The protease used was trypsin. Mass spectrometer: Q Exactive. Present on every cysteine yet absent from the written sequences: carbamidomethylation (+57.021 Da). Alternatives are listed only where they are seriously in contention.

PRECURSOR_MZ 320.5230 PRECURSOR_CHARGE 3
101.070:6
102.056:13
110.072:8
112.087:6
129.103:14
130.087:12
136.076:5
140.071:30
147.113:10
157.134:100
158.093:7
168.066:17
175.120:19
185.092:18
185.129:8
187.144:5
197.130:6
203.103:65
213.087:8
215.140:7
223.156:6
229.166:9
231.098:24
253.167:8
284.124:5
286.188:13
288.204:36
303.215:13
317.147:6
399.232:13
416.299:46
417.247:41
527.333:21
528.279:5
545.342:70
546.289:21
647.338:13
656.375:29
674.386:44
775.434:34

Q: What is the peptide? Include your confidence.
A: AITEEIRK
Estimated confidence: confident

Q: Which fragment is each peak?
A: 102.06 -> imm(E); 112.09 -> imm(R-NH3); 129.10 -> y1-H2O+; 130.09 -> y1-NH3+; 147.11 -> y1+; 157.13 -> a2+; 185.13 -> b2+; 187.14 -> IT-CO internal; 197.13 -> IT-H2O internal; 203.10 -> TE-CO internal; 213.09 -> TE-H2O internal; 215.14 -> IT internal; 231.10 -> TE internal; 286.19 -> y2-NH3+; 303.22 -> y2+; 416.30 -> y3+; 527.33 -> y4-H2O+; 528.28 -> EEIR internal; 545.34 -> y4+; 656.38 -> y5-H2O+; 674.39 -> y5+; 775.43 -> y6+

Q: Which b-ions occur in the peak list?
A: b2.

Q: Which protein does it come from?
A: Flagellar M-ring protein FliF (HMPREF9195_02248, A0AA87TE27, Treponema medium), residues 136 to 143.

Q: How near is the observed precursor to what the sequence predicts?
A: Error +2.5 ppm vs. calculated m/z 320.5222.